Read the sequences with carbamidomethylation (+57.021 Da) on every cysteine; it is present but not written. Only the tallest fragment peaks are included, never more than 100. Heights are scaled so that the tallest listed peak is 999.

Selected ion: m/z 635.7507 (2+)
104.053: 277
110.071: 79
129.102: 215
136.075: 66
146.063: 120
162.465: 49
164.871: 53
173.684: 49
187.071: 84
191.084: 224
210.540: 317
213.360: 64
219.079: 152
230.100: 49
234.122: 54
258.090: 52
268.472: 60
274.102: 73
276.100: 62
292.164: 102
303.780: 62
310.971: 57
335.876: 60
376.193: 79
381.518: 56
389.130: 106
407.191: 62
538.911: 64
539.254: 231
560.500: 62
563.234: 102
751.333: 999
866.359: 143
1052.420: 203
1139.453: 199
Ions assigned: 104.053: M immonium, 136.075: Y immonium, 187.071: GE internal, 191.084: a2, 219.079: b2, 258.090: b3-18, 274.102: SGE internal, 276.100: b3, 376.193: y3, 389.130: SGED internal, 539.254: y4, 751.333: y6, 866.359: y7, 1052.420: y9, 1139.453: y10
Sequence: MSGEDPDYSNR (firm, 99%)
Calculated monoisotopic mass: 1269.4932 Da
Precursor error: -5.0 ppm
Explained intensity: 63%
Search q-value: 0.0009
Measured neutral mass: 1269.487 Da

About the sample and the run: The sample was prepared from Actinia fragacea. Recorded for this sample: extract: SDT buffer protein extract, trypsin digest. Digestion protease: trypsin. Measured on Q Exactive HF (HCD).